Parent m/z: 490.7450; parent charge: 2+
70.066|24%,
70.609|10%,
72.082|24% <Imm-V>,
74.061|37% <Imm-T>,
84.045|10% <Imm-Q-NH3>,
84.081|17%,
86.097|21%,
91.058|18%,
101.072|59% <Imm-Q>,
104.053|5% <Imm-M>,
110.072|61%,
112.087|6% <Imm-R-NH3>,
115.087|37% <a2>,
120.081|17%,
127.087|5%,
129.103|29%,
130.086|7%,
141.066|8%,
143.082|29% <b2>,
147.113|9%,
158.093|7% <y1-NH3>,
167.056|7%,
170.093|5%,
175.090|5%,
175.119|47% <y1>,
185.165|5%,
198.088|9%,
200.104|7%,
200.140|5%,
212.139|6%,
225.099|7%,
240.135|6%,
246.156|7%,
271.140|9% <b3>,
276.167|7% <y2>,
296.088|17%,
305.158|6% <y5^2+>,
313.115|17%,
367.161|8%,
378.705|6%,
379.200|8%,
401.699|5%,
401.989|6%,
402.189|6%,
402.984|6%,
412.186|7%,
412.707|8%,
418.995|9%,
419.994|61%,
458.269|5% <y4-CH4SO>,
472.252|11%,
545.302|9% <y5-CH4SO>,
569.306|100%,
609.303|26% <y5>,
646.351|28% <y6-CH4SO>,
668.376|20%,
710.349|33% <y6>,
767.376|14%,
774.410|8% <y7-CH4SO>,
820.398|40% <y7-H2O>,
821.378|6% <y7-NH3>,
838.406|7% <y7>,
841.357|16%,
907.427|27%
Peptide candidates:
* AAQTSM[Oxidation]VTR, 0.99
Mods: oxidation on M6
Chemical formula: C38H69N13O15S
Calculated monoisotopic mass: 979.4757 Da
Bonds covered: 5 of 8
Residues the ladder does not order: S5-V7

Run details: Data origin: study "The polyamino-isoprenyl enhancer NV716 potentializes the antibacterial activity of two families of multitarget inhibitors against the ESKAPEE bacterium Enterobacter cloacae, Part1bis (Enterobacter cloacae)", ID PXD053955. Source species: Enterobacter cloacae. For digestion, trypsin was used. Recorded on Q Exactive Plus. Charge deconvolution was applied to those fragments whose charge was readable.